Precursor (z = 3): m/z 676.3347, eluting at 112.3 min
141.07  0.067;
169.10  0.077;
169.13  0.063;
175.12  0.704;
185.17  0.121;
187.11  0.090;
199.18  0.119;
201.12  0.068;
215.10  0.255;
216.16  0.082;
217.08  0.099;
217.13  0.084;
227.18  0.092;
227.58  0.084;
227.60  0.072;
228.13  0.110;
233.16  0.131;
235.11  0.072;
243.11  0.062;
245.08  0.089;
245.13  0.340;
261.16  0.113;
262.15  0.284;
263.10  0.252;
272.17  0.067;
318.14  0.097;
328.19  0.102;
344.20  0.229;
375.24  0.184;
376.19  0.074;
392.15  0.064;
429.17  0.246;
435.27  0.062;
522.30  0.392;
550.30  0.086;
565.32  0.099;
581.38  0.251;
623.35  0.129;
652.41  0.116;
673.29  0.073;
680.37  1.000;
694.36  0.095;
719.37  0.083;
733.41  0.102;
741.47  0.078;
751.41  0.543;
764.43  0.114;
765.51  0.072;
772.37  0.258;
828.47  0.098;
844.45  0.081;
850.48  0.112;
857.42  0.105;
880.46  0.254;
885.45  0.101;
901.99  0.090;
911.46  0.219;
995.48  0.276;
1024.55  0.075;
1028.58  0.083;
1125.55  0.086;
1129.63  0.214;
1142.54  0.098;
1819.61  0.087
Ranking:
- AGGDQPFVLFDEAGTFLSR, 99%
Molecular formula: C92H135N23O29; Calculated monoisotopic mass: 2025.9796 Da; Matched intensity: 62%; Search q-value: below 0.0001; From protein: Lipoprotein (MXAN_3103, Q1D7R7); Species: Myxococcus xanthus; Residues the ladder does not order: A1-Q5, P6-F7
Fragment assignments: 175.12 is y1, 201.12 is int. LS, 217.08 is int. DE-28, 233.16 is int. LF-28, 235.11 is int. FD-28, 245.08 is int. DE, 245.13 is y2-17, 261.16 is int. LF, 262.15 is y2, 263.10 is int. FD, 344.20 is int. PFV, 375.24 is y3, 376.19 is int. LFD, 392.15 is int. FDE, 429.17 is b5, 522.30 is y4, 623.35 is y5, 673.29 is b7, 680.37 is y6, 719.37 is int. PFVLFD, 733.41 is y7-18, 751.41 is y7, 772.37 is b8, 880.46 is y8, 885.45 is b9, 995.48 is y9, 1142.54 is y10

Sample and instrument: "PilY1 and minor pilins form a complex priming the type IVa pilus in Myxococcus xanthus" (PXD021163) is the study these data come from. The analysed material came from Myxococcus xanthus DK 1622. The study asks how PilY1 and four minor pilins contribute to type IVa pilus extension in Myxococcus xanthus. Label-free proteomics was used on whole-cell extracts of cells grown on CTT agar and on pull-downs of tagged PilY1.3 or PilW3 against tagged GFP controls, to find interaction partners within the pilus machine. Experimental condition: strain: DK1622 derivative. Digest: trypsin. The measurements were made on Q Exactive.